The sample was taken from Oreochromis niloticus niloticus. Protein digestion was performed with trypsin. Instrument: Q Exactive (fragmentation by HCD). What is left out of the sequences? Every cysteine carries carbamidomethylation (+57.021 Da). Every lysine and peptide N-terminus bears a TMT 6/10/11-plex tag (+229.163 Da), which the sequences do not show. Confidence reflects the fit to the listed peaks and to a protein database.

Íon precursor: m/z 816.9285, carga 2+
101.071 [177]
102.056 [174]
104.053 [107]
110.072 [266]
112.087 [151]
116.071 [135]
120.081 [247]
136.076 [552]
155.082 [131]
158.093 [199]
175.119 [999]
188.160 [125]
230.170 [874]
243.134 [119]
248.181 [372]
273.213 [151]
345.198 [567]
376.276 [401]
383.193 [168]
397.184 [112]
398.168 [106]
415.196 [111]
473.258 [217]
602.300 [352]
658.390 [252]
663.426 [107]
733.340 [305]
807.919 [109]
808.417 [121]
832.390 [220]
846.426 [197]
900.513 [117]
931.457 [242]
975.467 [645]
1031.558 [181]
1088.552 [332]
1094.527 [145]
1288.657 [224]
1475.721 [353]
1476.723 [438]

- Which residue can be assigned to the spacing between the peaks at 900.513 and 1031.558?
  Difference 131.045, in line with methionine (M) (residue mass 131.040).

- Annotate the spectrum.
  y1 175.119, cleaved tag 230.170, b6 975.467, b1 345.198, b3 602.300, b7 1088.552, b4 733.340, y5 658.390, y10 1288.657, b2 473.258, y1-NH3 158.093, b5 846.426, y8 1031.558, Q immonium 101.071, E immonium 102.056, R-NH3 immonium 112.087, prec-NH3^2 808.417, int. LE 243.134, y7 900.513, y3-NH3 415.196, prec-H2O^2 807.919, M immonium 104.053

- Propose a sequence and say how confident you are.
  - DQEMLELLQER (very strong)